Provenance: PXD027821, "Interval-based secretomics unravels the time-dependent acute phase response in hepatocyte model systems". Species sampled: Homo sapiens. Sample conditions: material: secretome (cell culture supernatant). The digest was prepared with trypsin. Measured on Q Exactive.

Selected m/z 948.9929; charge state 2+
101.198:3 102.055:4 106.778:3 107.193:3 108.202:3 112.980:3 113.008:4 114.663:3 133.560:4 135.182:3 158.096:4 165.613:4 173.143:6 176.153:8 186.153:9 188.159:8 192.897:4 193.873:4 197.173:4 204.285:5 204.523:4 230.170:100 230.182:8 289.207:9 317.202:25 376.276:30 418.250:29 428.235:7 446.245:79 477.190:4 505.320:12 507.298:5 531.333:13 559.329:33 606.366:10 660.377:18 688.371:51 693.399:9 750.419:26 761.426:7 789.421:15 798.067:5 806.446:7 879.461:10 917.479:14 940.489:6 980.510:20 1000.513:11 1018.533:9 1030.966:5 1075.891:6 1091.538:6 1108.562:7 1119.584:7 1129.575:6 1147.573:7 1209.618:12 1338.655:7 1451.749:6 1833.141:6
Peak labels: y1 = 376.276 | y2 = 505.320 | y3 = 606.366 | y4 = 693.399 | y5 = 750.419 | y6 = 879.461 | y7 = 980.510 | y8 = 1108.562 | y9 = 1209.618 | y10 = 1338.655 | y11 = 1451.749 | b1 = 317.202 | b2 = 446.245 | b3 = 559.329 | b4 = 688.371 | b5 = 789.421 | b6 = 917.479 | b7 = 1018.533 | b8 = 1147.573 | y8-NH3 = 1091.538 | b2-H2O = 428.235 | b7-H2O = 1000.513 | a1 = 289.207 | a2 = 418.250 | a3 = 531.333 | a4 = 660.377 | a5 = 761.426 | precursor-NH3 2+ = 940.489 | immonium E = 102.055 | whole tag = 230.170
Match: [+229.1629]-SEIETQTEGSTEK[+229.1629] (firm)
Modified residues: a TMT 6/10/11-plex tag on the N-terminus and a TMT 6/10/11-plex tag on K13
Molecular formula: C73[13C]8H135N17[15N]2O32
Precursor error: -0.9 ppm
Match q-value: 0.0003
Protein match: Optineurin (OPTN, Q96CV9)
Species: Homo sapiens